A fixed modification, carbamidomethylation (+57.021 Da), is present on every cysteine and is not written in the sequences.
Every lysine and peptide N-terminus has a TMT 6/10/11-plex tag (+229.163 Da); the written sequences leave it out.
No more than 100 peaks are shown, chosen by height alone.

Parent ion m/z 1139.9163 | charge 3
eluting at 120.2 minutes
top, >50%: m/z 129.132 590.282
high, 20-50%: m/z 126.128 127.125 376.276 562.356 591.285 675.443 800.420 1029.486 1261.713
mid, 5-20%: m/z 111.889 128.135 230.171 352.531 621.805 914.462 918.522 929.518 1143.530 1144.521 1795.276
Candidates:
* NMDPLNDNVTALLNNSSNPFVQDLWK - highly likely, 90%
Elemental formula: C145[13C]8H239N37[15N]2O47S
Backbone bonds with an ion: 10 of 25
Organism: Danio rerio
Order not shown by the fragments: N1-D3, P4-L5, V9-N18, P19-V21, Q22-D23
Peak identities: [(376.276, "y1 +K"), (562.356, "y2 +W"), (675.443, "y3 +L"), (918.522, "y5 +QD"), (1261.713, "y8 +PFV"), (590.282, "b3 +NMD"), (800.420, "b5 +PL"), (914.462, "b6 +N"), (1029.486, "b7 +D"), (1143.530, "b8 +N"), (230.171, "whole tag"), (126.128, "tag reporter"), (127.125, "tag reporter"), (128.135, "tag reporter"), (129.132, "tag reporter"), (591.285, "b3 13C")]

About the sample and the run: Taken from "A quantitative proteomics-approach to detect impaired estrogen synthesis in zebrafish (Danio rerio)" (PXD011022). Sample: Danio rerio. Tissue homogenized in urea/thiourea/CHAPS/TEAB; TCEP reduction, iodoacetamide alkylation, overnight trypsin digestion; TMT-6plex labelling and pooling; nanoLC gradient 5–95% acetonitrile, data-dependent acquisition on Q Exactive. The sample: material: testis; time: 21 days exposure. The proteins underwent trypsin digestion. The instrument used was Q Exactive.